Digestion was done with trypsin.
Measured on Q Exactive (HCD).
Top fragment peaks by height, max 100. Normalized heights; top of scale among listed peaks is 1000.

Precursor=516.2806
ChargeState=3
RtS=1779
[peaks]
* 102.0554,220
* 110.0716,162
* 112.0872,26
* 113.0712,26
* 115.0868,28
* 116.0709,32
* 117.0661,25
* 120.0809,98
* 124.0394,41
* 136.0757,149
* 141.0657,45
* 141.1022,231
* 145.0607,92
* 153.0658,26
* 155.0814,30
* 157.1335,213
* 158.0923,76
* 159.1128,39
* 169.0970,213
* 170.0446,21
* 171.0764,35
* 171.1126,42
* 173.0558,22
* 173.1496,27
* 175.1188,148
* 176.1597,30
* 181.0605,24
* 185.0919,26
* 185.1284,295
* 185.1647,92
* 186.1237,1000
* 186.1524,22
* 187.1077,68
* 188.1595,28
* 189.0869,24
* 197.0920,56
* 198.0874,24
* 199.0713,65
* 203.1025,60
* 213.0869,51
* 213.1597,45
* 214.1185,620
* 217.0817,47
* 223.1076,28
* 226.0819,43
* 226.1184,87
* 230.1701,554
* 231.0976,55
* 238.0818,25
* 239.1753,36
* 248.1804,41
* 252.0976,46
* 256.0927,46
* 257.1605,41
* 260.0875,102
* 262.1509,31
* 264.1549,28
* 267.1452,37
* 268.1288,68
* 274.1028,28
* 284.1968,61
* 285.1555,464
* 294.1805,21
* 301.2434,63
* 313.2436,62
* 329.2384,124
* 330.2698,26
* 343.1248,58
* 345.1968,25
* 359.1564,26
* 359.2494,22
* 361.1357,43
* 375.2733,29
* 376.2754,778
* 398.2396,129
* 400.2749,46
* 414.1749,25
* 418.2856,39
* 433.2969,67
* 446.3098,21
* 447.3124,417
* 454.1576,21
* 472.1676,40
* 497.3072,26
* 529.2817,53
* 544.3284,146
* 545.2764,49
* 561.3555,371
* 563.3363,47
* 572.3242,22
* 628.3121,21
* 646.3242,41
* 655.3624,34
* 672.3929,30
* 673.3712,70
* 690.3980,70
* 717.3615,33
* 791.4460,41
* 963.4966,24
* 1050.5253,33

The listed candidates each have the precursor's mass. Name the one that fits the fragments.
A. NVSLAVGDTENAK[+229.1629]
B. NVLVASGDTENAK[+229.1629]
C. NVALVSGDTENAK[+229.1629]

C (NVALVSGDTENAK[+229.1629]). Match counts for b and y ions: 7 for A, 9 for B and 11 for C.

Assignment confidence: 99%
Peak labels:
186.1237 a2
376.2754 y1
214.1185 b2
230.1701 whole tag
285.1555 b3
447.3124 y2
561.3555 y3
185.1284 AL internal
102.0554 Imm-E
169.0970 VS-H2O internal
157.1335 AL-CO internal
544.3284 y3-NH3
398.2396 b4
260.0875 SGD internal
145.0607 SG internal
185.1647 LV-CO internal
690.3980 y4
673.3712 y4-NH3
187.1077 VS internal
268.1288 b3-NH3
199.0713 DT-H2O internal
284.1968 VAL internal
203.1025 TE-CO internal
197.0920 b2-NH3
231.0976 TE internal
213.0869 TE-H2O internal
217.0817 DT internal
256.0927 GDT-H2O internal
213.1597 LV internal
361.1357 SGDT internal
171.1126 VA internal
791.4460 y5
257.1605 a3
159.1128 VS-CO internal
267.1452 b3-H2O
1050.5253 y8
672.3929 y4-H2O
274.1028 GDT internal
497.3072 b5
359.1564 VSGD internal
117.0661 SG-CO internal
963.4966 y7
189.0869 DT-CO internal
173.0558 GD internal
359.2494 y1-NH3